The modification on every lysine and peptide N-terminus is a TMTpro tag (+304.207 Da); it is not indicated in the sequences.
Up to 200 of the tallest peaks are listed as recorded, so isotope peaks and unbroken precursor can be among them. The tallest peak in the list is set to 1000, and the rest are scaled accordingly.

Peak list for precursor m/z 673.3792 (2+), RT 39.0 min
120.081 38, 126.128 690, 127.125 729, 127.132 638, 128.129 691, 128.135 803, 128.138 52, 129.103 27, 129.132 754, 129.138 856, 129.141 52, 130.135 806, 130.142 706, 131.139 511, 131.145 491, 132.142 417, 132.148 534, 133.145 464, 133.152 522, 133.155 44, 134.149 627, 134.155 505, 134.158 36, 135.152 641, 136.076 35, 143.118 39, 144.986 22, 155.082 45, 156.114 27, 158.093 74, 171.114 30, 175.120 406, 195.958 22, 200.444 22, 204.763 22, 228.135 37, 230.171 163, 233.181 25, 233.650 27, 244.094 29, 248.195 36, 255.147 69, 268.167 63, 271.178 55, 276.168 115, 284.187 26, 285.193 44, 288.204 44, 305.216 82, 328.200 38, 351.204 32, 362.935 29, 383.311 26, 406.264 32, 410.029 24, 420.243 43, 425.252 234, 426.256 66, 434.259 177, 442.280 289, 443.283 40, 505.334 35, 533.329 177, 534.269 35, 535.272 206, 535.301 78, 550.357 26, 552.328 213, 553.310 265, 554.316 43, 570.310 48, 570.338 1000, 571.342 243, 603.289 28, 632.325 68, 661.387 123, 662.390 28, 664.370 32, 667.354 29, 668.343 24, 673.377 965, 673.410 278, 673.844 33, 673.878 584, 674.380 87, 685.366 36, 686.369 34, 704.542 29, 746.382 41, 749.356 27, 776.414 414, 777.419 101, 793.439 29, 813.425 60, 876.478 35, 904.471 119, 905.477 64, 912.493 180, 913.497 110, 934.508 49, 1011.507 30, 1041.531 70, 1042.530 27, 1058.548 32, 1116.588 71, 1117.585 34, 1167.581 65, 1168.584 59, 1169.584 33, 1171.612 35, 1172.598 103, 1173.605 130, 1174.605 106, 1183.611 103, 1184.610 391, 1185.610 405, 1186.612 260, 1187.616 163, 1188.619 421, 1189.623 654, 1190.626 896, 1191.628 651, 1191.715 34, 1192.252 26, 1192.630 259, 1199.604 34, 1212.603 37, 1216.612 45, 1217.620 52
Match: EVQDQPGLR
Chance of being right: 99%
PTMs: only the fixed ones
Molecular formula: C51[13C]7H97N15[15N]2O19
Precursor error: +8.6 ppm
Share of listed intensity explained: 72%
Cleavages seen: 7 of 8
Source protein: GDH/6PGL endoplasmic bifunctional protein (H6pd, Q8CFX1)
Fragment matches:
- reporter, 126.128
- reporter, 127.125
- reporter, 127.132
- reporter, 128.129
- reporter, 128.135
- reporter, 128.138
- reporter, 129.132
- reporter, 129.138
- reporter, 129.141
- reporter, 130.135
- reporter, 130.142
- reporter, 131.139
- reporter, 131.145
- reporter, 132.142
- reporter, 132.148
- reporter, 133.145
- reporter, 133.152
- reporter, 133.155
- reporter, 134.149
- reporter, 134.155
- reporter, 134.158
- reporter, 135.152
- internal GL-CO, 143.118
- internal PG, 155.082
- y1-NH3, 158.093
- internal GL, 171.114
- y1, 175.120
- internal VQ, 228.135
- internal QD, 244.094
- internal PGL, 268.167
- y2-NH3, 271.178
- y2, 288.204
- whole tag, 305.216
- y3-NH3, 328.200
- a1, 406.264
- y4-NH3, 425.252
- y4-NH3 13C, 426.256
- b1, 434.259
- y4, 442.280
- y4 13C, 443.283
- a2, 505.334
- b2, 533.329
- y5-NH3, 553.310
- y5-NH3 13C, 554.316
- y5, 570.338
- y5 13C, 571.342
- b3, 661.387
- b3 13C, 662.390
- parent-H2O++, 664.370
- y6-H2O, 667.354
- y6-NH3, 668.343
- parent++, 673.377
- parent++ 13C, 673.878
- parent++ 13C2, 674.380
- y6, 685.366
- b4, 776.414
- b4 13C, 777.419
- y7, 813.425
- a5, 876.478
- b5, 904.471
- b5 13C, 905.477
- y8, 912.493
- y8 13C, 913.497
- b7-NH3, 1041.531
- b7-NH3 13C, 1042.530
- b7, 1058.548

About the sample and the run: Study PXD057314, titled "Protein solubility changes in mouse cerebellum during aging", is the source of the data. Material from Mus musculus was analysed. The sample: run type: fraction series; material: cerebellum; fraction: 30. Digestion: trypsin. Fragment spectra were generated by HCD and measured on Orbitrap Exploris 480.